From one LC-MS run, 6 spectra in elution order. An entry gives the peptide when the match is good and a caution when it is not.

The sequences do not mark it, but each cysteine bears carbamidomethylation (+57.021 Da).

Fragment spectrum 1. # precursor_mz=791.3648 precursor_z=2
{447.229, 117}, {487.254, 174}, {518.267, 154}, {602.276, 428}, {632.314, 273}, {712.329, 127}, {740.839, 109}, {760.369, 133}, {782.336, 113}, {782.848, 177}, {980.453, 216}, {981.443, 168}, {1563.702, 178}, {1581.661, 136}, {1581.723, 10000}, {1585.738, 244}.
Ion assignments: [(447.23, "y5"), (518.27, "y6"), (632.31, "y7"), (760.37, "y8"), (980.45, "y10"), (712.33, "y14++"), (740.84, "y15++"), (487.25, "b5"), (602.28, "b6"), (782.85, "prec-NH3++"), (1581.72, "prec")]
Possible peptides:
* TGKEADGYQNAGASGR	fairly confident

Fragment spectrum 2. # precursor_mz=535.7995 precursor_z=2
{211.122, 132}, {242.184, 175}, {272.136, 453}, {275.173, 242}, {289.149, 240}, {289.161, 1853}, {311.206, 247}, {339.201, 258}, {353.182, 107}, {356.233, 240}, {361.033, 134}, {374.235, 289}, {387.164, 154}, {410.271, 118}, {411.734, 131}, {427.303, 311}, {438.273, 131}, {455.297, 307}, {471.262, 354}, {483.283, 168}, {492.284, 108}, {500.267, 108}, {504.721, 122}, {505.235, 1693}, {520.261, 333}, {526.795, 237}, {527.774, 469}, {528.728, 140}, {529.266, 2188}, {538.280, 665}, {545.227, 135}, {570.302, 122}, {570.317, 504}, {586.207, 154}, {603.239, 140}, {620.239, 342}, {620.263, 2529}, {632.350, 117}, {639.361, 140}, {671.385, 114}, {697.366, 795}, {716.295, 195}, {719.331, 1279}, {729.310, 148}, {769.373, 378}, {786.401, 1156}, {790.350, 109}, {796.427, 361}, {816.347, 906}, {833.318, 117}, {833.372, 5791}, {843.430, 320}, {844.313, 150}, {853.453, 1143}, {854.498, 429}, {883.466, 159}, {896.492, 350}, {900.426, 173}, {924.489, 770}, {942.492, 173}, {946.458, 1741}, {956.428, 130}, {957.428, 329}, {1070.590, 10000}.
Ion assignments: [(275.17, "y3"), (374.24, "y4"), (492.28, "y9++"), (471.26, "b4"), (697.37, "b6"), (796.43, "b7"), (853.45, "b8"), (924.49, "b9"), (483.28, "y9-H2O++"), (896.49, "a9"), (526.80, "prec-H2O++"), (1070.59, "prec")]
Possible peptides:
* SQVRPEVGAK	fairly confident

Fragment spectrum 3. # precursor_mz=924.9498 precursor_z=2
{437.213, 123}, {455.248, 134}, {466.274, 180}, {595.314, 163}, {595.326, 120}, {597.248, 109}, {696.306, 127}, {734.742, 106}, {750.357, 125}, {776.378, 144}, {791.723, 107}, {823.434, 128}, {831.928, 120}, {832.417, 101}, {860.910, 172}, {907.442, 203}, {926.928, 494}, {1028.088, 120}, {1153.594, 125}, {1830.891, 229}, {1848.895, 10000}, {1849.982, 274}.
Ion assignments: [(466.27, "y3"), (595.31, "y4"), (823.43, "y6"), (1153.59, "y10"), (831.93, "y14++"), (437.21, "b4"), (597.25, "b5"), (696.31, "b6"), (907.44, "y7-NH3"), (1848.90, "prec")]
Possible peptides:
* GELHCVGATTLDEYRK	fairly confident

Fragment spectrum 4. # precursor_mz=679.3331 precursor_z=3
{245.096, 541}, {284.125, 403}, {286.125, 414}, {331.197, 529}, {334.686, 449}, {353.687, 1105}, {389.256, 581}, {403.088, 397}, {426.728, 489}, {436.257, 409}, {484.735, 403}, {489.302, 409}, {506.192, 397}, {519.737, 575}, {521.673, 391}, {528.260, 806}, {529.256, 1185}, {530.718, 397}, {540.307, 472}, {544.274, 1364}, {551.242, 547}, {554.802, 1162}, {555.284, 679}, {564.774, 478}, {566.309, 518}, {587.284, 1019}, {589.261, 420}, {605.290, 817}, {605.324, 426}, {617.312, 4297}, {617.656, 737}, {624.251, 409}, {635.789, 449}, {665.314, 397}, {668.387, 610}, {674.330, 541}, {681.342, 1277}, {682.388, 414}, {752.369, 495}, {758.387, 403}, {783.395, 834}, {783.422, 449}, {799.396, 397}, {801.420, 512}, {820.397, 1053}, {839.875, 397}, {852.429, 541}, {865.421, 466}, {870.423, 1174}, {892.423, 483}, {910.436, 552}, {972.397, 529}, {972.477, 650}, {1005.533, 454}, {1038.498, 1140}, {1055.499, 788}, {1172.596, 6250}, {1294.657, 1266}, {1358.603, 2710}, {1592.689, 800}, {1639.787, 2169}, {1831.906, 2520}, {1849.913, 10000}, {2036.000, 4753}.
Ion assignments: [(331.20, "y3"), (334.69, "y6++"), (783.40, "y7"), (870.42, "y8"), (1055.50, "y10"), (528.26, "y10++"), (1639.79, "y16"), (820.40, "y16++"), (1849.91, "y18"), (617.31, "y18+++"), (284.13, "b3"), (544.27, "b5"), (681.34, "b6"), (752.37, "b7"), (910.44, "b9"), (1038.50, "b11"), (1592.69, "b16"), (852.43, "y8-H2O"), (519.74, "y10-NH3++"), (1831.91, "y18-H2O"), (892.42, "b9-H2O"), (566.31, "internal PLFHA")]
Possible peptides:
* ADPLFHASAAGQSDSHLSPK	confident

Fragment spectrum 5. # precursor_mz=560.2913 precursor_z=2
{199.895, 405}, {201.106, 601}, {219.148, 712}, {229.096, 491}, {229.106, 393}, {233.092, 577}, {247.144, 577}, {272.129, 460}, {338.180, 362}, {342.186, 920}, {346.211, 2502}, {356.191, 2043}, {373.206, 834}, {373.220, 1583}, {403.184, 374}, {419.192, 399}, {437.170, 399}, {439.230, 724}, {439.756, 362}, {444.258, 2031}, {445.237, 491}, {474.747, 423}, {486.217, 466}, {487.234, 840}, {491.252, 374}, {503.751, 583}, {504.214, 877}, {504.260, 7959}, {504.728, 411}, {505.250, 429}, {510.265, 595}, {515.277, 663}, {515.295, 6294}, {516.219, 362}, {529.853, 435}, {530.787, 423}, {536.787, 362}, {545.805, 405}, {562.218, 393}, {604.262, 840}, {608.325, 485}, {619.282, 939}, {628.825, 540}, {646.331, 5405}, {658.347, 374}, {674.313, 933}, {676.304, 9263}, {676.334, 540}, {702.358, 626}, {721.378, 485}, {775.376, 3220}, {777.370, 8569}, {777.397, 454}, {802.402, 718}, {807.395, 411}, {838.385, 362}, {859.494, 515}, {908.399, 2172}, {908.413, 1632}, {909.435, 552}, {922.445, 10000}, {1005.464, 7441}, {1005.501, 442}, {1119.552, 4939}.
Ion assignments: [(444.26, "y4"), (515.30, "y5"), (676.33, "b7"), (777.37, "b8")]
Possible peptides:
* FEAVTGATPAR	leaning
Probable co-eluting peptide: LPMMMAAPTR, charge 2, m/z 559.78; its peaks: b3 342.19, y3 373.22, b5 604.26, y6 646.33, y8 908.41, y9 1005.46

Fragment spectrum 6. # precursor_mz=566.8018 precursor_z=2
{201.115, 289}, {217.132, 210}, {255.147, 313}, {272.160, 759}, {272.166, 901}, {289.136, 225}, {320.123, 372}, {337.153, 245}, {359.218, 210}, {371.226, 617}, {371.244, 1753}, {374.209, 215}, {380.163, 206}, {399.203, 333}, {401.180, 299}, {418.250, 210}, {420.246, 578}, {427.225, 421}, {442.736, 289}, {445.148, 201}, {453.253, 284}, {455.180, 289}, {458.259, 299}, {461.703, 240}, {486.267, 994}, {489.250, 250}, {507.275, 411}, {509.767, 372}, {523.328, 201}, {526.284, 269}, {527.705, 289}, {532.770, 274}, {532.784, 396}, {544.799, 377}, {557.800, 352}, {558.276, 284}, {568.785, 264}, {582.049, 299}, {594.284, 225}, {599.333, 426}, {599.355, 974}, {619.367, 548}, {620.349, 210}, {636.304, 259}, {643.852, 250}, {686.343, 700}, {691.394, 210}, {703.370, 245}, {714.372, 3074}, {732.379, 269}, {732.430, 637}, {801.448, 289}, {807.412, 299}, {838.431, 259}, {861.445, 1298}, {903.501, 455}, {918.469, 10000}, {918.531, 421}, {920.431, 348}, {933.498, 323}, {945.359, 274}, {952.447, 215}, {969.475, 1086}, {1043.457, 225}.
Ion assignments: [(371.24, "y3"), (486.27, "y4"), (599.36, "y5"), (714.37, "y6"), (861.45, "y7"), (918.47, "y8"), (272.16, "b3"), (507.28, "y9-H2O++"), (557.80, "prec-H2O++"), (320.12, "internal GFD")]
Possible peptides:
* TIGFDIDPVR	confident

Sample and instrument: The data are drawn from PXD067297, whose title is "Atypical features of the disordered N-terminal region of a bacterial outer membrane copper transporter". Sample from Caulobacter vibrioides NA1000. Caulobacter vibrioides strains with mutated or truncated PcoB (outer membrane copper transporter) and PcoA were compared by proteomics of periplasmic/outer membrane fractions. The study asks how the PcoB N-terminal domain affects PcoA and PcoB abundance and stability. Recorded for this sample: strain: NA1000; medium: PYE. Digestion: trypsin. Note that the instrument was timsTOF Pro.